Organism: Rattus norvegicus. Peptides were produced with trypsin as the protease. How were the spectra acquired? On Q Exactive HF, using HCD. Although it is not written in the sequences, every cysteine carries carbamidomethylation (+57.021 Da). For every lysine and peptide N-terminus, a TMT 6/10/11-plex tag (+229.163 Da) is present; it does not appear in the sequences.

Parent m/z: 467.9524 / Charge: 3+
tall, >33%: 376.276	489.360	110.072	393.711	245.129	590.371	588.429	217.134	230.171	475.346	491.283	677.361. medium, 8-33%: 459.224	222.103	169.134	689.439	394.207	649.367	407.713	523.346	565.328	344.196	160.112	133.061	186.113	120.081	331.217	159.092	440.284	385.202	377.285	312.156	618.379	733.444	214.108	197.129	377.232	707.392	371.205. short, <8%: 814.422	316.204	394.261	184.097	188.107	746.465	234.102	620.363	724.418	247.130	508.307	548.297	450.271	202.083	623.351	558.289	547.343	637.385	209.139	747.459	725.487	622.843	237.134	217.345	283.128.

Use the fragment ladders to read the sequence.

For the precursor at m/z 467.9524 in charge state 3+, the neutral mass is 1400.835 Da.

Take water plus a proton (19.018) as the start and read the y series from the C-terminus:
y1 376.276: +357.258 = K(+229.16)
y2 489.360: +113.084 = L/I
y3 588.429: +99.069 = V
y4 725.487: +137.058 = H
What remains between the final y ion and the whole peptide (MH+)? 676.36 = an open gap

b ions: N-terminus first, starting mass one proton (1.007):
b2 491.283: +490.276 = a gap (could be F + N, after taking off the terminal +229.16, in either order)
b3 677.361: +186.078 = W
b4 814.422: +137.061 = H
Step from the final b ion to the whole peptide (MH+ - H2O): 569.41 = an open gap

Reading, N- to C-terminus: (490.276 Da)WHVLK (unresolved stretches are given as masses). L is written for L/I.

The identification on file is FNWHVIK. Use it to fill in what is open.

- (+229.16)-FN: calculated 490.274, observed 490.276
Total: 1400.833 Da calculated, 1400.835 Da from the precursor.

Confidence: confident
Assigned peaks: imm(H) (110.07); imm(F) (120.08); imm(W) (159.09); intact tag (230.17); y1 (376.28); b4^2+ (407.71); y2 (489.36); b2 (491.28); y3 (588.43); a3 (649.37); b3 (677.36); y4 (725.49); b4 (814.42)